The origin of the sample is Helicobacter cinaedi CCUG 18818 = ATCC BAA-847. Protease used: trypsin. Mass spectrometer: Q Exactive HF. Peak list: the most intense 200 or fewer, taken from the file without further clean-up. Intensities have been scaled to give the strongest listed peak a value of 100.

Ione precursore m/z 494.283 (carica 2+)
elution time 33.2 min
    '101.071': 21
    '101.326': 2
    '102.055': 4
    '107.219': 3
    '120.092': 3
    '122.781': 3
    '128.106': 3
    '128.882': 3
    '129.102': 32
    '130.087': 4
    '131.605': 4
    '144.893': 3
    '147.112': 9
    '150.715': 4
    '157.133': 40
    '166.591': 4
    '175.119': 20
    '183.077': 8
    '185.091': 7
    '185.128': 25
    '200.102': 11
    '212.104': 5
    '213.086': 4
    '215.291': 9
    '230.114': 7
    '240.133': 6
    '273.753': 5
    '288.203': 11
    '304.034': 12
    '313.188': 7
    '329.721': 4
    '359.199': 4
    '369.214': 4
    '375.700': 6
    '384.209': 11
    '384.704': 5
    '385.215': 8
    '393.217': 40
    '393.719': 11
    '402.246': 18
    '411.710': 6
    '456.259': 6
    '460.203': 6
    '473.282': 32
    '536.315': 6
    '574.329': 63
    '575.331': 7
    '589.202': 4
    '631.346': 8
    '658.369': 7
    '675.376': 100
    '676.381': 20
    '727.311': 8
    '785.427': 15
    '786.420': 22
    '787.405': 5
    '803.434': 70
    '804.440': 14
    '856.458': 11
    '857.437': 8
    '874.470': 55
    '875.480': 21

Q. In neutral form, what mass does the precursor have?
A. In daltons, 986.551, from (m/z − 1.00728) × 2.

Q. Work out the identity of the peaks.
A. 175.119 (y1 +R); 288.203 (y2 +L); 402.246 (y3 +N); 473.282 (y4 +A); 574.329 (y5 +T); 675.376 (y6 +T); 803.434 (y7 +Q); 874.470 (y8 +A); 185.128 (b2 +IA); 313.188 (b3 +Q); 456.259 (y4-17); 785.427 (y7-18); 393.217 (y7-18^2+); 856.458 (y8-18); 857.437 (y8-17); 157.133 (a2); 200.102 (int(AQ)); 212.104 (int(QT-18)); 230.114 (int(QT)); 101.071 (Imm-Q); 393.719 (y7-18^2+ isotope); 575.331 (y5 isotope); 676.381 (y6 isotope); 804.440 (y7 isotope); 875.480 (y8 isotope)

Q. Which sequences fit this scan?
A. IAQTTANLR (confidence 99%)

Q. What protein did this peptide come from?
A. Flagellin (flaA_1, A0AAI8MLL7), residues 370 to 378.

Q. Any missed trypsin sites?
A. Missed cleavages: none.

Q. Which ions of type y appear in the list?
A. y1, y2, y3, y4, y5, y6, y7 and y8.